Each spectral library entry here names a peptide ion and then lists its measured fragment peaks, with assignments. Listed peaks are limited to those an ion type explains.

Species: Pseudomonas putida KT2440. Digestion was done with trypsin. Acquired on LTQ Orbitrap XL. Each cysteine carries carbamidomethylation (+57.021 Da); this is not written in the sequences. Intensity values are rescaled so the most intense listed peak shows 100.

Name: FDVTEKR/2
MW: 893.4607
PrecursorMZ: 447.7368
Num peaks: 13
72.081 100 V immonium
84.081 24 K-NH3 immonium
120.081 77 F immonium
175.119 99 y(1)
235.108 12 a(2)
263.102 21 b(2)
303.215 8 y(2)
316.690 12 y(5)++
374.205 7 y(6)++
438.732 3 parent-H2O++
533.306 25 y(4)
632.372 25 y(5)
747.396 14 y(6)
Certainty: 99%